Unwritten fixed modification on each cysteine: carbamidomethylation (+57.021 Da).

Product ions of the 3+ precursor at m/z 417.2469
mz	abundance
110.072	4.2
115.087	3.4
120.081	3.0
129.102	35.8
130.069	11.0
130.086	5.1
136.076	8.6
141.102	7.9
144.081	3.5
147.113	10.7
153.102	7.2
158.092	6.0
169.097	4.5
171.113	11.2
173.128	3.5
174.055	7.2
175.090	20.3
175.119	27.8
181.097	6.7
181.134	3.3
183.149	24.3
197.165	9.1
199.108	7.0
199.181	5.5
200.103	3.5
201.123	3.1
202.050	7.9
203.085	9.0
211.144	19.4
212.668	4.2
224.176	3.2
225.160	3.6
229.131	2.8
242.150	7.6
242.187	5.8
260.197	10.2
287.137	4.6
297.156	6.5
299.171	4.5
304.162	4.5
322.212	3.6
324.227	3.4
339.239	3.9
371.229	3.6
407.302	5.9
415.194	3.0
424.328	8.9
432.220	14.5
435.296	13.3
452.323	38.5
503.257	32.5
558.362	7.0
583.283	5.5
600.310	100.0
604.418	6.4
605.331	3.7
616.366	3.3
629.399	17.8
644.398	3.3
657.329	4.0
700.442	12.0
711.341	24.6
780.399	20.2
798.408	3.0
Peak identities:
int PA-28 141.102
y1-17 158.092
int PA 169.097
int PT-28 171.113
y1 175.119
int PT-18 181.097
int LP-28 183.149
int PT 199.108
int AQ 200.103
int LP 211.144
b2-18 224.176
b2-17 225.160
b2 242.187
y2-17 287.137
int PAQ 297.156
y2 304.162
b3-17 322.212
int LPI 324.227
b3 339.239
y3-17 415.194
a4 424.328
y3 432.220
b4-17 435.296
b4 452.323
y4 503.257
y5-17 583.283
y5 600.310
y7-18 780.399
y7 798.408
Peptide call: KLPIPTPAQER
Match confidence: near certain, 99%
Competing matches: nothing close
Modifications: none
Explained intensity: 58%
Bond coverage: 8 of 10
Measured neutral mass: 1248.719 Da
Residues the ladder does not order: K1-L2, P5-T6

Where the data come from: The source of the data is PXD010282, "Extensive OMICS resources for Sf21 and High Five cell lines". Organisms in this study: Spodoptera frugiperda and Trichoplusia ni. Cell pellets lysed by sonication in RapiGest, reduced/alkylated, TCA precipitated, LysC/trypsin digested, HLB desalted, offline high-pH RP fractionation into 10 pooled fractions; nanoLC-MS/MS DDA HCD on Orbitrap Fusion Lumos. Conditions of this sample: strain: Sf21; material: cells; extract: tryptic peptides, high pH reversed-phase prefractionated; method: MaxQuant Andromeda peak list, HCD FTMS. The peptides result from digestion with trypsin. Fragment m/z values are singly charged equivalents where a charge could be assigned, and as recorded otherwise.